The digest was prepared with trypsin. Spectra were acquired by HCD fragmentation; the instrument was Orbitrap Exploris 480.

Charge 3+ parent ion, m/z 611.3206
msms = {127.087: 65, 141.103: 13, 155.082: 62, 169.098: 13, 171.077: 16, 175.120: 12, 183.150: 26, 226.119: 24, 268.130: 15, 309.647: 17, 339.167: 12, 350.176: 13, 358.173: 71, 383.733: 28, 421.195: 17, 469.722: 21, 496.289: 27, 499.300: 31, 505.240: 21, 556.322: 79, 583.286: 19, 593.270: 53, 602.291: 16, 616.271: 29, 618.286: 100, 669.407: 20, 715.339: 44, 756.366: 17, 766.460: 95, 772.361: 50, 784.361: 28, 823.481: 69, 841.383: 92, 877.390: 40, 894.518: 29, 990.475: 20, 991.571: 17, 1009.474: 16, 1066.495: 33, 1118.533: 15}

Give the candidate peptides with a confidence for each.
DRGETGPAGPAGPIGPVGAR [99%]

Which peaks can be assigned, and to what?
* 766.460 = y8
* 841.383 = b9
* 556.322 = y6
* 823.481 = y9
* 127.087 = internal GP-CO
* 155.082 = internal GP
* 1066.495 = b12
* 499.300 = y5
* 894.518 = y10
* 616.271 = b6
* 383.733 = y8^2
* 784.361 = b8
* 496.289 = y11^2
* 226.119 = internal GPA
* 505.240 = b11^2
* 469.722 = b10^2
* 669.407 = y7
* 421.195 = b9^2
* 756.366 = a8
* 991.571 = y11
* 1009.474 = b11
* 141.103 = internal PA-CO
* 169.098 = internal PA
* 175.120 = y1

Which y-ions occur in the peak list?
y1, y5, y6, y7, y8, y9, y10 and y11.

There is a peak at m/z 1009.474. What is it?
The annotation at m/z 1009.474 is b11, which stands for the first 11 residues (DRGETGPAGPA), charge 1+.

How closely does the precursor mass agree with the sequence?
Referenced to the computed m/z of 611.3185, the error is +3.4 ppm.